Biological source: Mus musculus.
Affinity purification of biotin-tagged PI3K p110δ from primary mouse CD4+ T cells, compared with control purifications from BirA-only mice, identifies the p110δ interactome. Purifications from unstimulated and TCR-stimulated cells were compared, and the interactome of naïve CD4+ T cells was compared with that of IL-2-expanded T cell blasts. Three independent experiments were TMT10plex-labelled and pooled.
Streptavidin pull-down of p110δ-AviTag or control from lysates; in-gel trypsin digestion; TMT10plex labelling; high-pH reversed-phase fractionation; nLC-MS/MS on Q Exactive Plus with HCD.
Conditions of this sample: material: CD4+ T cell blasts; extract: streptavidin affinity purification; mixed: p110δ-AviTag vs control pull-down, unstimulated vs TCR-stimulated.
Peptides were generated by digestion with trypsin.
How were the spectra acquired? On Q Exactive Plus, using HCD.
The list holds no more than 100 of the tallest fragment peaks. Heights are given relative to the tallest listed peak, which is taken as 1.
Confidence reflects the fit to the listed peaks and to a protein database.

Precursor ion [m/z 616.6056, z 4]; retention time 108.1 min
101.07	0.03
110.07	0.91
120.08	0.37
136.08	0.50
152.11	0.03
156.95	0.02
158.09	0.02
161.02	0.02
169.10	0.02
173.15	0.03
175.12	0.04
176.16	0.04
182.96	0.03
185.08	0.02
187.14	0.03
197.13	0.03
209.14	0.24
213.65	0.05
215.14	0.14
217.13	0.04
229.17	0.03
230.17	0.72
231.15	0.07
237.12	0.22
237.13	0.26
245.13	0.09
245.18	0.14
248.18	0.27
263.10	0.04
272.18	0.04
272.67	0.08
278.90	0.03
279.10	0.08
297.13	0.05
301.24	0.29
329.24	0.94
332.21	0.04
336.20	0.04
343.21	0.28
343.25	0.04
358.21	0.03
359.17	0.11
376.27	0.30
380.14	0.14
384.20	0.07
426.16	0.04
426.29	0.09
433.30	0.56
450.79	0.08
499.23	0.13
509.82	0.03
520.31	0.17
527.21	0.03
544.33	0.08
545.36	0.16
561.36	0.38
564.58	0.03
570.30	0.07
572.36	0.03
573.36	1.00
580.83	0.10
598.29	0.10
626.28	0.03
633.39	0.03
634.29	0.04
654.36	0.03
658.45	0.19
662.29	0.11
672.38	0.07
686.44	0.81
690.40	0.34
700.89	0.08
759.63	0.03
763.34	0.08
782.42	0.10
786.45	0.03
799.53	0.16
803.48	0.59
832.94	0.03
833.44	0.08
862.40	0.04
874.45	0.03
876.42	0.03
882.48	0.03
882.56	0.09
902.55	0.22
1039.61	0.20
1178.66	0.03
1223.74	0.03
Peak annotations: 376.27 -> y1 +K[+229.1629] | 433.30 -> y2 +G | 561.36 -> y3 +Q | 690.40 -> y4 +Q[+0.9840] | 803.48 -> y5 +I | 902.55 -> y6 +V | 1039.61 -> y7 +H | 520.31 -> y7++ | 700.89 -> y10++ +DFV | 782.42 -> y11++ +Y | 832.94 -> y12++ +T | 329.24 -> b1 +[+229.1629]-V | 426.29 -> b2 +P | 573.36 -> b3 +F | 686.44 -> b4 +I | 799.53 -> b5 +L | 1178.66 -> b8 +TYD | 544.33 -> y3-NH3 | 272.67 -> y3-NH3++ | 672.38 -> y4-H2O | 786.45 -> y5-NH3 | 882.56 -> b6-H2O | 301.24 -> a1 | 545.36 -> a3 | 658.45 -> a4 | 187.14 -> internal LT-CO | 197.13 -> internal LT-H2O | 209.14 -> internal VH-CO | 215.14 -> internal LT | 217.13 -> internal PF-CO | 237.13 -> internal VH | 245.13 -> internal PF | 263.10 -> internal DF | 279.10 -> internal YD | 336.20 -> internal VHV | 358.21 -> internal PFI | 380.14 -> internal TYD | 384.20 -> internal FVH | 426.16 -> internal YDF | 499.23 -> internal DFVH | 527.21 -> internal TYDF | 101.07 -> imm Q | 110.07 -> imm H | 120.08 -> imm F | 136.08 -> imm Y | 230.17 -> intact tag
Top hit: [+229.1629]-VPFILTYDFVHVIQ[+0.9840]QGK[+229.1629]
Conf.: confident, 98%
Mods: a TMT 6/10/11-plex tag on the N-terminus, deamidation on Q14 and a TMT 6/10/11-plex tag on K17 | Elemental formula: C113[13C]8H185N23[15N]2O29 | Calculated mass: 2462.3979 Da | Explained intensity: 80% | Bonds covered: 15 of 16 | Stretches of unproven order: F9-V10